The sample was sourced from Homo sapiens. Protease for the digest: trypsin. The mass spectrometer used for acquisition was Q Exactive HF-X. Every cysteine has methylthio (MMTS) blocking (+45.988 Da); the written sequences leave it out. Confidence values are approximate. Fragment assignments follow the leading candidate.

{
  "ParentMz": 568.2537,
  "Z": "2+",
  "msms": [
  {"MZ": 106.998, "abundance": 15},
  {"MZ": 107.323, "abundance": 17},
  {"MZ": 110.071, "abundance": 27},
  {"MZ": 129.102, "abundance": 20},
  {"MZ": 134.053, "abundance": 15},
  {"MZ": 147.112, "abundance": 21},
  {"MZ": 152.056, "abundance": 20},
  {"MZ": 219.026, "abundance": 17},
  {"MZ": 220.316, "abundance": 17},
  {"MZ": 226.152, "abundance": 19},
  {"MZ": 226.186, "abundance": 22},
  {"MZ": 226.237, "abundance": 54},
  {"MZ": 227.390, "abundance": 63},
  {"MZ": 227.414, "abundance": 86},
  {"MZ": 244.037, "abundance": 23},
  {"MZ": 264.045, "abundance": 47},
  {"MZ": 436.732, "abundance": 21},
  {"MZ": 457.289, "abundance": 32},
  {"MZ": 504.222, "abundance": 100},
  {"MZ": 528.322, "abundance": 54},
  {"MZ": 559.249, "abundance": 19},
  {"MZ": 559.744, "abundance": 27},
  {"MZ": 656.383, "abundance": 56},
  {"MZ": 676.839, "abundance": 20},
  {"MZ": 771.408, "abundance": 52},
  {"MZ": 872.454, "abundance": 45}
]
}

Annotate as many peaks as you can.
147.11 → y(1)
457.29 → y(4)
528.32 → y(5)
656.38 → y(6)
771.41 → y(7)
872.45 → y(8)
436.73 → y(8)++
264.05 → b(2)
129.10 → y(1)-H2O
226.15 → y(2)-H2O
559.25 → p-H2O++
559.74 → p-NH3++

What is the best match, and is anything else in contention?
* CNTDQAGRPK [0.99]

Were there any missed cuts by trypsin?
No missed sites.

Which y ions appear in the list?
y1, y4, y5, y6, y7 and y8.

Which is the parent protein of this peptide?
DNA replication licensing factor MCM5 (MCM5, P33992), residues 197 to 206.